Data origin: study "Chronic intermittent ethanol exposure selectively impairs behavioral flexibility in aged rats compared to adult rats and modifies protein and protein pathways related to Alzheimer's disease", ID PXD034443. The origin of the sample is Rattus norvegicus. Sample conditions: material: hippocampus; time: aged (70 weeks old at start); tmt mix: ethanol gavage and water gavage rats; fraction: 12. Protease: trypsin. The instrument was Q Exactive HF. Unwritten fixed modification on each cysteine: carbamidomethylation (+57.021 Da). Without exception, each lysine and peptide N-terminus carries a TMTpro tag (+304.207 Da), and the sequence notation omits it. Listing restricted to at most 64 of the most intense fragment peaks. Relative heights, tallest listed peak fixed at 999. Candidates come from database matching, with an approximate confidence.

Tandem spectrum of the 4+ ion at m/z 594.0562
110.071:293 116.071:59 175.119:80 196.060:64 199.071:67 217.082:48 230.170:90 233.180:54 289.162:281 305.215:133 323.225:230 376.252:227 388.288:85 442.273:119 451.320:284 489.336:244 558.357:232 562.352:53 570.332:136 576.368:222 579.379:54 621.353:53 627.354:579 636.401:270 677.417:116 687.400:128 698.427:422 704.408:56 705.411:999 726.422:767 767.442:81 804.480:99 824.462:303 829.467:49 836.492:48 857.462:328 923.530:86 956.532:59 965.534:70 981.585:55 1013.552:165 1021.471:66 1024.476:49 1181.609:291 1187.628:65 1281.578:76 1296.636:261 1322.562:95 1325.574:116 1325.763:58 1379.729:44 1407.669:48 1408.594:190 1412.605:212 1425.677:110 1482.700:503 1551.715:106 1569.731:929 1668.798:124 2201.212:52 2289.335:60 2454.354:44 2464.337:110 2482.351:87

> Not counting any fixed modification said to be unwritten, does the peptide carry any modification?
None to report.

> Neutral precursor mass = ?
(m/z − 1.00728) × 4 = 2372.196 Da.

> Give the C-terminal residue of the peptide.
R (arginine).

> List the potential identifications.
ALSEVSGEDSEEKDNR (firm, 99%)

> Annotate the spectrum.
{"175.12": "y1", "199.07": "int. SE-H2O", "217.08": "int. SE", "289.16": "y2", "305.22": "whole tag", "376.25": "b1", "489.34": "b2", "558.36": "b3-H2O", "562.35": "int. EK", "576.37": "b3", "677.42": "a4", "687.40": "b4-H2O", "705.41": "b4", "804.48": "b5", "836.49": "y4", "965.53": "y5", "1181.61": "y7", "1296.64": "y8", "1407.67": "y9-H2O", "1425.68": "y9", "1482.70": "y10", "1551.72": "y11-H2O", "1569.73": "y11", "1668.80": "y12"}